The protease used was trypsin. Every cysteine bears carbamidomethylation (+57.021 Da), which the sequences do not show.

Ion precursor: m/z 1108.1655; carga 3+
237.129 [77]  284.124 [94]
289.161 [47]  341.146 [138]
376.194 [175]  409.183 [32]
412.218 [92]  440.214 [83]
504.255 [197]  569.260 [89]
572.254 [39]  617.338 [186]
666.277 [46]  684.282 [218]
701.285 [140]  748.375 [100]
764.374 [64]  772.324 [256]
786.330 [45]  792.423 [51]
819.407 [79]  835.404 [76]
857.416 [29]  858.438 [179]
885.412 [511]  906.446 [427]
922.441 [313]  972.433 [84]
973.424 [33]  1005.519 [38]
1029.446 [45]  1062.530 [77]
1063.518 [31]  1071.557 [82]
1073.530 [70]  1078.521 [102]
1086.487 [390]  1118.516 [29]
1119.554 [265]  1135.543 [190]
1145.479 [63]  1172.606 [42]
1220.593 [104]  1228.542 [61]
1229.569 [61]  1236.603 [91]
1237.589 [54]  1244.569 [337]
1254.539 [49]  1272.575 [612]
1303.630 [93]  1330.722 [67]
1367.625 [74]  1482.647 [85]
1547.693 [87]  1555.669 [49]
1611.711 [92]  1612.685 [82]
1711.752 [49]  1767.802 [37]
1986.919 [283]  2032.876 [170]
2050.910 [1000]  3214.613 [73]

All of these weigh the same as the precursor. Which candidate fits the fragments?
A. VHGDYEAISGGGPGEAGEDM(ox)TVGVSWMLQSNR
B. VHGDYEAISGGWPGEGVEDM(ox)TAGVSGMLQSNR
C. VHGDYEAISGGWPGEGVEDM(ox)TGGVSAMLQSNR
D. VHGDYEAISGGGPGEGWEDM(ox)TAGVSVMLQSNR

Candidate C.

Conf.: 95%
Peak identities: [(289.161, "y2"), (376.194, "y3"), (504.255, "y4"), (617.338, "y5"), (748.375, "y6"), (819.407, "y7"), (906.446, "y8"), (1005.519, "y9"), (1062.530, "y10"), (1119.554, "y11"), (1220.593, "y12"), (1367.625, "y13"), (1482.647, "y14"), (1611.711, "y15"), (1767.802, "y17"), (2050.910, "y20"), (409.183, "b4"), (572.254, "b5"), (701.285, "b6"), (772.324, "b7"), (885.412, "b8"), (972.433, "b9"), (1029.446, "b10"), (1086.487, "b11"), (1272.575, "b12"), (1555.669, "b15"), (1612.685, "b16"), (1711.752, "b17"), (1303.630, "y13-CH4SO"), (1986.919, "y20-CH4SO"), (2032.876, "y20-H2O"), (1254.539, "b12-H2O"), (857.416, "a8"), (1244.569, "a12"), (284.124, "int. PGE"), (341.146, "int. PGEG"), (440.214, "int. PGEGV")]